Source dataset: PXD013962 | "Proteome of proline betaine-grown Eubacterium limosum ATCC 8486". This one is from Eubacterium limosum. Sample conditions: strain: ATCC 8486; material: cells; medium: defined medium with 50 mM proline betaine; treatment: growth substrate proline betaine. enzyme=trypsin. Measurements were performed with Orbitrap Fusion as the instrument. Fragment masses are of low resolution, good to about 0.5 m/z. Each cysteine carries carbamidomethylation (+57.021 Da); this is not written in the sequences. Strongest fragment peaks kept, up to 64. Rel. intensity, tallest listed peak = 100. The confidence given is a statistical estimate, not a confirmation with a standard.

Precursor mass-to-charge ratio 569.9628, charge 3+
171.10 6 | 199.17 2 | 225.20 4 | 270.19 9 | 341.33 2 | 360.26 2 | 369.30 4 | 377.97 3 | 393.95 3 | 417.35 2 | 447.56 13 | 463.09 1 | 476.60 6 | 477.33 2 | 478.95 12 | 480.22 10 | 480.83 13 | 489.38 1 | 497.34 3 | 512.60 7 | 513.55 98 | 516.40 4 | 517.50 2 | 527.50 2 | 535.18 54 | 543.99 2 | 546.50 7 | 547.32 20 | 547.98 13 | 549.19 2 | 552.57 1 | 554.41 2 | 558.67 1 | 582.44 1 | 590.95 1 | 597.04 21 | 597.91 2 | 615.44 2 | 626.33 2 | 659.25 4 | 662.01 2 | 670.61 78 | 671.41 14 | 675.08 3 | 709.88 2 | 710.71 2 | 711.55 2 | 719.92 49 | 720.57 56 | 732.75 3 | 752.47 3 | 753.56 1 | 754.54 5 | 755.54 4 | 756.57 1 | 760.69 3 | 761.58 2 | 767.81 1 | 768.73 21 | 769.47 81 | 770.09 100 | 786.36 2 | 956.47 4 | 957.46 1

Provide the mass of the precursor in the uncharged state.
Neutral mass: 1706.867 Da; formula: (m/z − 1.00728) × 3.

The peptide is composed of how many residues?
Residues: 15.

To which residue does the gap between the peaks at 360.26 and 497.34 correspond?
Observed difference: 137.08. Matching residue: histidine (H). Residue mass: 137.06.

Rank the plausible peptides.
  AVVVFVHGLCEHQGR (prob. 99%)

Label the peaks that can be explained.
360.26 is y3, 497.34 is y4, 786.36 is y6, 956.47 is y8, 478.95 is y8 2+, 547.32 is y9 2+, 597.04 is y10 2+, 670.61 is y11 2+, 447.56 is y11 3+, 719.92 is y12 2+, 769.47 is y13 2+, 513.55 is y13 3+, 171.10 is b2, 270.19 is b3, 369.30 is b4, 516.40 is b5, 615.44 is b6, 752.47 is b7, 675.08 is b12 2+, 480.22 is y4-NH3 or y12 3+, 753.56 is b7 isotope, 957.46 is y8 isotope

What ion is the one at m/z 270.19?
The ion b3 accounts for m/z 270.19: the first 3 residues (AVV), charge 1+.

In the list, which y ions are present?
y3, y4, y6, y8, y9, y10, y11, y12 and y13.

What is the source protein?
Lysophospholipase (B2M23_00475, A0AAC9QQZ1), residues 27 to 41; number of other genes with the same peptide: 2.